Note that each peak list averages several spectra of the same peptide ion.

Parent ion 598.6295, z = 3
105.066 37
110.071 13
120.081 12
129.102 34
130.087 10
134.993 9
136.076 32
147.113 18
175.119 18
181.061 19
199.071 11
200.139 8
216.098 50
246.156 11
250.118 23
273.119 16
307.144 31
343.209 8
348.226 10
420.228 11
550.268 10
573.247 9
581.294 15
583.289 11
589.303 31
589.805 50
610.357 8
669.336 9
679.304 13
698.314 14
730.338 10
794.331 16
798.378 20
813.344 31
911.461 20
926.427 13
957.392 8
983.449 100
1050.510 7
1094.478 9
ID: PIKGDVLNYDEVM[Oxidation]ER
Posterior probability: 90%
Calculated mass: 1792.8666 Da; Source protein: Formate acetyltransferase 1 (pflB, P09373); Residues: 465-479; Residues whose order the peaks leave open: P1-V6, L7-N8, V12-E14
Annotation: {"136.076": "imm(Y)", "175.119": "y1", "550.268": "y4", "610.357": "b6", "679.304": "y5", "730.338": "y6-CH4SO", "794.331": "y6", "957.392": "y7"}

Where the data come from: Derived from Escherichia coli. The experiment used HCD for fragmentation.